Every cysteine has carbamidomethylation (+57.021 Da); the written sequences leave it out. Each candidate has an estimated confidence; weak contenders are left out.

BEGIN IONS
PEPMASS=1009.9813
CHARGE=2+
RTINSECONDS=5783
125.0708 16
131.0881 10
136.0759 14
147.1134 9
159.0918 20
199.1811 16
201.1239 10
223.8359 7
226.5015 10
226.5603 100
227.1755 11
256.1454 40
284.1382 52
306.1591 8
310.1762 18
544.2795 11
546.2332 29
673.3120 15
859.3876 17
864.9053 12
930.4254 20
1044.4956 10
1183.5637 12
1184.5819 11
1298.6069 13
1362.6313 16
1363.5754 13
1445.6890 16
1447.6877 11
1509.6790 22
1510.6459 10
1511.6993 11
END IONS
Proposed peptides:
1) LLPWFDGM(+15.99)LAADEAYYK (confidence 99%)
Formula: C96H135N19O27S; Calculated mass: 2017.9496 Da; Mass error: -0.7 ppm; Explained intensity: 36%; Bond coverage: 8 of 16; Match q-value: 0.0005; Source protein: Fructose-bisphosphate aldolase (FOMPIDRAFT_1050906, S8FLI7); Location: 114-130; Precursor neutral mass: 2017.948 Da
Peak annotations: int(PWFD) (546.23), y(13) (1509.68), y(8) (930.43), imm W (159.09), y(2) (310.18), y(7) (859.39), a(2) (199.18), y(5) (673.31), imm Y (136.08), y(11)-CH4SO (1183.56), y(4) (544.28), b(2) (227.18), y(1) (147.11)

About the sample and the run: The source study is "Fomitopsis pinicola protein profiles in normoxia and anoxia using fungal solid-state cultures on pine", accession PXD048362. This one is from Fomitopsis pinicola. The digesting enzyme was trypsin. Which instrument? Orbitrap Exploris 480.